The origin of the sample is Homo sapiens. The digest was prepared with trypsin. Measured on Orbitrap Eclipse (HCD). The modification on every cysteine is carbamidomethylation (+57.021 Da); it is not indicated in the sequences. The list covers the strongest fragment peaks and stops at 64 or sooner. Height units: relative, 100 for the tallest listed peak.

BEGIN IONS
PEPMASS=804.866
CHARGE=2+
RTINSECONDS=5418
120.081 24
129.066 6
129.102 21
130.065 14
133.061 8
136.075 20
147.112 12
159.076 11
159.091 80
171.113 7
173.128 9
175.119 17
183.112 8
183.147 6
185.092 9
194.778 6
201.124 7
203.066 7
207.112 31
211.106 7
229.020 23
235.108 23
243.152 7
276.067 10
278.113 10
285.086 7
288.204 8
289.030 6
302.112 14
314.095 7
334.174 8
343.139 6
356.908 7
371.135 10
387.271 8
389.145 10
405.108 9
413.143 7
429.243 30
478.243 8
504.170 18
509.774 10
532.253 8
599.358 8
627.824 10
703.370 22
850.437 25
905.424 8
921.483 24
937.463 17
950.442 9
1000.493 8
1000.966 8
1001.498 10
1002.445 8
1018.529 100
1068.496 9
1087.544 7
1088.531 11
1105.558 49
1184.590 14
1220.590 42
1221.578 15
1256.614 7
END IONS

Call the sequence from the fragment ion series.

From precursor m/z 804.866 and charge 2+, the neutral mass comes to 1607.717 Da.

y ladder, read from the C-terminal end, beginning with water plus a proton (19.018):
y1 175.119: +156.101 = R
y2 288.204: +113.085 = L/I
y3 387.271: +99.067 = V
y? 703.370: +316.099 = a gap (residues unknown)
y? 850.437: +147.067 = F
y? 921.483: +71.046 = A
y? 1018.529: +97.046 = P
y? 1105.558: +87.029 = S
y? 1220.590: +115.032 = D
The whole peptide (MH+) lies 388.13 above the last y ion, matching a gap (residues unknown)

The b ladder begins at 1.007 (a proton) and is read from the N-terminus:
b2 203.066: +202.059 = maybe A + M, or D + S; order not shown
b3 389.145: +186.079 = W
b4 504.170: +115.025 = D

Result: [gap 202.059]WDSPAF[gap 316.099]VLR, incomplete where a mass is shown. I and L are not distinguished.

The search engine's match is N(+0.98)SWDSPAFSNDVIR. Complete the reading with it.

202.059 = N(+0.98)S (calculated 202.059)
316.099 = SND (calculated 316.102)
The peptide's calculated mass is 1607.722 Da.

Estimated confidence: 95%
Ions assigned: imm F (120.081), imm W (159.091), y1 (175.119), internal SP (185.092), b2 (203.066), internal FS-CO (207.112), internal FS (235.108), y2 (288.204), internal WD (302.112), b3-H2O (371.135), y3 (387.271), b3 (389.145), b4 (504.170), y9++ (509.774), y6 (703.370), y7 (850.437), y8 (921.483), y9-NH3 (1001.498), y9 (1018.529), y10-H2O (1087.544), y10-NH3 (1088.531), y10 (1105.558), y11 (1220.590)